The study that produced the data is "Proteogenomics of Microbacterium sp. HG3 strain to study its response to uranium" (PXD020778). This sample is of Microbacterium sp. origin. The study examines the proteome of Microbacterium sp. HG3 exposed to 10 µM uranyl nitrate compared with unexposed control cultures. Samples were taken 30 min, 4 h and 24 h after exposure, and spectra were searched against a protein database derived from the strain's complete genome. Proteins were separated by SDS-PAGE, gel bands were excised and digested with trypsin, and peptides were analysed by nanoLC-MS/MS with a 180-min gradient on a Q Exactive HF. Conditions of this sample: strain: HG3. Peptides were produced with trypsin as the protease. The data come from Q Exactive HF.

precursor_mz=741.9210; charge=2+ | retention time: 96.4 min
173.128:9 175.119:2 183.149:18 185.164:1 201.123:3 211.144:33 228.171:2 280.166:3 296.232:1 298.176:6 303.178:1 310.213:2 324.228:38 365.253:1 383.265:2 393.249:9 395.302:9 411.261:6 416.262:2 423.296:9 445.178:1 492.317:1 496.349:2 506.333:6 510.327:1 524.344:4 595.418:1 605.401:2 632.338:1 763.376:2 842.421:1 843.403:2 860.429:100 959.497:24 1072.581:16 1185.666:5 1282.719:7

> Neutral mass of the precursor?
Computed: 1481.827 Da. Method: (m/z − 1.00728) × 2.

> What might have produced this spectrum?
1. SLPLLVPMSEIAGR (99%)

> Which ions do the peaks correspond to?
{"y1": 175.119, "y3": 303.178, "y4": 416.262, "y6": 632.338, "y7": 763.376, "y8": 860.429, "y9": 959.497, "y10": 1072.581, "y11": 1185.666, "y12": 1282.719, "b2": 201.123, "b3": 298.176, "b4": 411.261, "b5": 524.344, "y8-H2O": 842.421, "y8-NH3": 843.403, "b3-H2O": 280.166, "b4-H2O": 393.249, "b5-H2O": 506.333, "b6-H2O": 605.401, "a2": 173.128, "a4": 383.265, "a5": 496.349, "internal LP-CO": 183.149, "internal LP": 211.144, "internal LVP": 310.213, "internal LPL": 324.228, "internal PLLV": 423.296, "internal PMSE": 445.178}

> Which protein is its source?
Alanine dehydrogenase (ald, A0AAJ5V9D9, Microbacterium maritypicum), residues 126 to 139 (not unique: other genes encoding it, 1).